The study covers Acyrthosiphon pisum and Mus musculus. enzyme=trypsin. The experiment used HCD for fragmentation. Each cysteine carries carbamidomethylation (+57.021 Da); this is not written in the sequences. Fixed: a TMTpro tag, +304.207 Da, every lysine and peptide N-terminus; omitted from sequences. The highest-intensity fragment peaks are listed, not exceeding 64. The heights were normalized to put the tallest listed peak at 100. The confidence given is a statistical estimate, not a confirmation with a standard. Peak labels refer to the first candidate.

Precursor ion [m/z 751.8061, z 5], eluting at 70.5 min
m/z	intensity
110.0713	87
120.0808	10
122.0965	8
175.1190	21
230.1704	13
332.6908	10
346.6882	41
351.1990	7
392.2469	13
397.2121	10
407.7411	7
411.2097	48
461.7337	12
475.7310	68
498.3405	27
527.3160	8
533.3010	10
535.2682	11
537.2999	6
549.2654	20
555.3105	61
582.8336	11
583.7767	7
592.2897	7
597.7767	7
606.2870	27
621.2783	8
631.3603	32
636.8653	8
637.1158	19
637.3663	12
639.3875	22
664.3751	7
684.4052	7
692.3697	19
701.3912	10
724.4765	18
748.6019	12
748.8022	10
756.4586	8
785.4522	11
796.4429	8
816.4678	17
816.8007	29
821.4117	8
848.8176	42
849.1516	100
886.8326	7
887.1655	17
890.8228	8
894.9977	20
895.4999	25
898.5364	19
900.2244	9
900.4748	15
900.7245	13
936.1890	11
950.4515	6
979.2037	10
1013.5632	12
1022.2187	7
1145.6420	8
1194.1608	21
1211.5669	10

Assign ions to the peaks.
175.1190: y_1, 498.3405: y_4, 684.4052: y_6, 785.4522: y_7, 898.5364: y_8, 1013.5632: y_9, 894.9977: y_13++, 816.4678: y_16+++, 848.8176: y_17+++, 886.8326: y_18+++, 392.2469: b_1, 555.3105: b_2, 692.3697: b_3, 346.6882: b_3++, 821.4117: b_4, 411.2097: b_4++, 950.4515: b_5, 475.7310: b_5++, 549.2654: b_6++, 1211.5669: b_7, 606.2870: b_7++, 537.2999: b_2-H2O, 597.7767: b_7-NH3++, 527.3160: a_2, 664.3751: a_3, 756.4586: int(PPKE), 110.0713: Imm-H, 120.0808: Imm-F, 816.8007: y_16+++ isotope, 849.1516: y_17+++ isotope, 887.1655: y_18+++ isotope, 895.4999: y_13++ isotope

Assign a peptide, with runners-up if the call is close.
SYHEEFNPPKEPMKDDITGEPLIR, probability 0.99

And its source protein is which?
Adenylate kinase 2, mitochondrial (Ak2, Q9WTP6, Mus musculus), residues 151 to 174.

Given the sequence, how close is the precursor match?
The computed m/z is 751.8044; the error is therefore +2.2 ppm.

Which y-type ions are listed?
y1, y4, y6, y7, y8, y9, y13, y16, y17 and y18.